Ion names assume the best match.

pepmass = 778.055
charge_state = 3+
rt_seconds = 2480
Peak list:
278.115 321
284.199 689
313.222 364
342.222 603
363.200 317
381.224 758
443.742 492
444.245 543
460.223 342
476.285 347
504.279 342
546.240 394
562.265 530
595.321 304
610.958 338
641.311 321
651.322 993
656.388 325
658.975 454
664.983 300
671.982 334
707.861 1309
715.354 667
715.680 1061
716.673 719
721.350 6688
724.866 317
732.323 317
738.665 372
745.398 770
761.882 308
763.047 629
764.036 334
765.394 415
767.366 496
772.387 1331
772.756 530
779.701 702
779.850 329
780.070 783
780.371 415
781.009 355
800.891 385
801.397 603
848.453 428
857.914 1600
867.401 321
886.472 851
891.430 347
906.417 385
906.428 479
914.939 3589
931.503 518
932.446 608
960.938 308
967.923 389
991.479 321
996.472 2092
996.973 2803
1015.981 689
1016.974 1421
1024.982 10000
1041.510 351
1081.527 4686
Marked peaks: 1024.982 b17^2, 721.350 y17^3, 1081.527 y17^2, 914.939 y14^2, 996.973 y15^2+i, 996.472 y15^2, 857.914 y13^2, 772.387 parent-NH3^3, 707.861 y11^2, 651.322 y10^2, 886.472 y7, 381.224 y3, 284.199 b3, 1015.981 b17-H2O^2, 715.354 b7-NH3, 801.397 y12^2+i, 444.245 y7^2+i, 443.742 y7^2, 906.428 y14-NH3^2, 800.891 y12^2, 476.285 a5, 504.279 b5, 656.388 y5, 278.115 YN internal
Leading candidate: GIIGYNNWLDNWTEFKPHK
Estimated confidence: 99%
PTMs: none; Calculated monoisotopic mass: 2331.1437 Da; Share of listed intensity explained: 69%; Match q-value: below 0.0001

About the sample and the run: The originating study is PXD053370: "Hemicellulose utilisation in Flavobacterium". Source organism: Flavobacterium sp. F52. Recorded for this sample: strain: DSM2064 (UW101); material: whole cells; medium: minimal A medium with xyloglucan. Protease used: trypsin. For these measurements the instrument was Orbitrap Fusion.